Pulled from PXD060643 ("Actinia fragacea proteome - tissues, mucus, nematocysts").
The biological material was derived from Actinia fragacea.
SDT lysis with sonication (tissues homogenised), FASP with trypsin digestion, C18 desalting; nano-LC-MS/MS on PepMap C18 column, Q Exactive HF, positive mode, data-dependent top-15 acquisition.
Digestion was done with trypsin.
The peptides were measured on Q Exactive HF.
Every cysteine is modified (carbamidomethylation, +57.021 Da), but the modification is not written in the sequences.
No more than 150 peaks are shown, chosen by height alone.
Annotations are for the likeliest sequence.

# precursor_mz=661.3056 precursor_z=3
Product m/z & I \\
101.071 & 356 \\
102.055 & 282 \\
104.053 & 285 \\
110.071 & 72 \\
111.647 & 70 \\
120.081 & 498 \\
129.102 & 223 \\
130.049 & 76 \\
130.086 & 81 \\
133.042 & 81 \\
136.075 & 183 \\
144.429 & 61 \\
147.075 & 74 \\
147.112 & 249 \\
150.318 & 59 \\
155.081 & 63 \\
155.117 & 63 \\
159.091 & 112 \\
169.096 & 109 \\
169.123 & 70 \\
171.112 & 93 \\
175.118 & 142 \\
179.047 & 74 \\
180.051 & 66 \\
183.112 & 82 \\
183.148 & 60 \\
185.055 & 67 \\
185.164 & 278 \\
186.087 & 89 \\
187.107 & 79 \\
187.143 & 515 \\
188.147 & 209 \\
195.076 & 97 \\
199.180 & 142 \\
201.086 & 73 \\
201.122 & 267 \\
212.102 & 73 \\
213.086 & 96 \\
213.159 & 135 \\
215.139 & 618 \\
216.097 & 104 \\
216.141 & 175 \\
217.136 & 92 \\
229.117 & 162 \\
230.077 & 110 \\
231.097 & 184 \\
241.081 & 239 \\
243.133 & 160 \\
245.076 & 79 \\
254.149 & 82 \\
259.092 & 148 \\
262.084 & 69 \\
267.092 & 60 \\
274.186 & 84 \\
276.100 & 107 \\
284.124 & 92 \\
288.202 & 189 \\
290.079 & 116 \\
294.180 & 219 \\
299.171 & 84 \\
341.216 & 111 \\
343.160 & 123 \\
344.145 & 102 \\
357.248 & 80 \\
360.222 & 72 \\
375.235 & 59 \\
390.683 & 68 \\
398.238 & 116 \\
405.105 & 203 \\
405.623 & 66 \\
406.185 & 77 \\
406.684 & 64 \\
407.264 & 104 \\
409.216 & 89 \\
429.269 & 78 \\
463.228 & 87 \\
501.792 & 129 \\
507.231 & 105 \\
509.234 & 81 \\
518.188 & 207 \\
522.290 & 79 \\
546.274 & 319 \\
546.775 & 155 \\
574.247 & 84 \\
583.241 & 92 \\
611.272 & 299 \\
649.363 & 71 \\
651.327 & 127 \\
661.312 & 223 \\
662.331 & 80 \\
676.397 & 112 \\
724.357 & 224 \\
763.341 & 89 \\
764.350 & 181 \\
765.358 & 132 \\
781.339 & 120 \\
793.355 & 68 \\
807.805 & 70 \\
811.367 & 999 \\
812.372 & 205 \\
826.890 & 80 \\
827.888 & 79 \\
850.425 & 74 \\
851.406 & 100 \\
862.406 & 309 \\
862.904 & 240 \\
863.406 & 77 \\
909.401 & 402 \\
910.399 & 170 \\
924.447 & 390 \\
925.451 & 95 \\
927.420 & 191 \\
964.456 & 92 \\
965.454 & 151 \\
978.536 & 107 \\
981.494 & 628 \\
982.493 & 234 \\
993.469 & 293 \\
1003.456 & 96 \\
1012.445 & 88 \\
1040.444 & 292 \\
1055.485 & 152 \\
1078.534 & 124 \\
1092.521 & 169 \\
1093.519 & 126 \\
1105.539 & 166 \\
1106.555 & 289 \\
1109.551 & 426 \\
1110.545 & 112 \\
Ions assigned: y(1) = 147.112; y(2) = 294.180; y(3) = 407.264; y(4) = 522.290; y(5) = 651.327; y(6) = 811.367; y(6)^2 = 406.185; y(7) = 924.447; y(8) = 1055.485; y(13)^2 = 826.890; y(14)^2 = 862.406; b(2) = 259.092; b(8) = 927.420; y(1)-H2O = 129.102; y(1)-NH3 = 130.086; y(6)-H2O = 793.355; b(2)-H2O = 241.081; b(5)-H2O = 583.241; b(7)-H2O = 781.339; b(8)-H2O = 909.401; b(9)-H2O = 1040.444; a(1) = 102.055; a(2) = 231.097; CED internal = 405.105; ICED internal = 518.188; imm(Q) = 101.071; imm(M) = 104.053; imm(F) = 120.081; imm(C(cam)) = 133.042; y(6)^2+i = 406.684; y(6)+i = 812.372; y(14)^2+i = 862.904; y(14)^2+2i = 863.406; b(8)-H2O+i = 910.399; y(7)+i = 925.451
Best candidate: EEADRPTQMICEDLFK
Reliability: firm
Mods: only the fixed ones | Molecular formula: C83H132N22O30S2 | Share of listed intensity explained: 37% | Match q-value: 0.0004 | Protein match: Microtubule-associated protein futsch-like isoform X1 (LOC116292168, A0A6P8HHH8) | Precursor neutral mass: 1980.895 Da | Termini: one end was not made by the enzyme